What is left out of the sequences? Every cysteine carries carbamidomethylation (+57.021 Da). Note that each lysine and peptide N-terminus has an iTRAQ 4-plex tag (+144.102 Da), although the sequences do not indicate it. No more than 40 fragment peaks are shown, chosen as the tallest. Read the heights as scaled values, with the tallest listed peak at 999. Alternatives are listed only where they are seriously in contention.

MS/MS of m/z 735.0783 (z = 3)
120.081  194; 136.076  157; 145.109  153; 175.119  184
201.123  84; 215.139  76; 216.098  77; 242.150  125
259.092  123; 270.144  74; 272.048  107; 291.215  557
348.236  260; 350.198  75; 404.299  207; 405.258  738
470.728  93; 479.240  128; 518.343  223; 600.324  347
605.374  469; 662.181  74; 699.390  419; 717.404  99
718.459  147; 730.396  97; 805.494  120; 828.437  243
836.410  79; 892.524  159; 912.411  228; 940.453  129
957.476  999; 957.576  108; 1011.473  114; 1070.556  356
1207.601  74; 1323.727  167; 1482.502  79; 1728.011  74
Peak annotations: cleaved tag = 145.11 | internal SL = 201.12 | internal QS = 216.10 | internal LQ = 242.15 | internal EE = 259.09 | y1 = 291.22 | y2 = 348.24 | y3 = 405.26 | y4 = 518.34 | b4 = 600.32 | y5 = 605.37 | b5 = 699.39 | y6 = 718.46 | y7 = 805.49 | b6 = 828.44 | y8 = 892.52 | b7-NH3 = 940.45 | b7 = 957.48 | b8 = 1070.56
Likeliest peptide: LNNNVEELLQSSLSLGGK - 0.99
Modified residues: only the fixed ones
Chemical formula: C89[13C]6H163N25[15N]2O32
Calculated monoisotopic mass: 2202.2099 Da
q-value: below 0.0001

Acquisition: Sample species: Mus musculus. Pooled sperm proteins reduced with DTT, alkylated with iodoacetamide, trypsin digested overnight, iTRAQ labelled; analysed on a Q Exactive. Sample conditions: material: sperm; itraq mix: Cmtm4 knockout and wild type. The proteins underwent trypsin digestion. Spectra were acquired on Q Exactive.